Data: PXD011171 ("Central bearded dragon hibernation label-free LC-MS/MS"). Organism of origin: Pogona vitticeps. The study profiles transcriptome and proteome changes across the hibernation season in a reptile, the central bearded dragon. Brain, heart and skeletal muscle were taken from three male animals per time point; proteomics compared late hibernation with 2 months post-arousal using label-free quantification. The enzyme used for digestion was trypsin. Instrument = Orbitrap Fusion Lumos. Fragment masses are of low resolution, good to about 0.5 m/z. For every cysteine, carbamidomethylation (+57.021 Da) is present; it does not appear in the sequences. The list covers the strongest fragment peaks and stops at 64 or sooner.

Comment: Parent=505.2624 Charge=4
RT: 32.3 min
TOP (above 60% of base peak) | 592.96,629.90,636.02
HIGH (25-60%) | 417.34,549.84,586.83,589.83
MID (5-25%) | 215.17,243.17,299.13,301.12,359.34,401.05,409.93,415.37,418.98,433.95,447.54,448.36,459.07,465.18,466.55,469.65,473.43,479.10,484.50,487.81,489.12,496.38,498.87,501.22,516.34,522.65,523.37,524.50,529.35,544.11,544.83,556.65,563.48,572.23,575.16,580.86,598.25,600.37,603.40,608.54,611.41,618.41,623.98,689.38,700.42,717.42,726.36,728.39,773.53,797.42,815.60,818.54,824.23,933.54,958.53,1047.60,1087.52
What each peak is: y5 at 603.40, y6 at 717.42, y6++ at 359.34, y7 at 818.54, y7++ at 409.93, y8 at 933.54, y9 at 1047.60, y9++ at 524.50, y10++ at 580.86, y13++ at 773.53, y14++ at 824.23, y14+++ at 549.84, y15+++ at 592.96, y16+++ at 636.02, b2 at 243.17, y15-H2O+++ at 586.83, y16-H2O+++ at 629.90, a2 at 215.17, y6-NH3 or y12-H2O++ at 700.42
Proposed peptide: LEETQRTLNDTNTQRAK
Posterior probability: 99%
Also possible: -
Mods: none | Precursor error: +0.8 ppm | Matched intensity: 50% | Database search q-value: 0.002 | Precursor neutral mass: 2017.020 Da | Stretches of unproven order: Q5-T7, T13-K17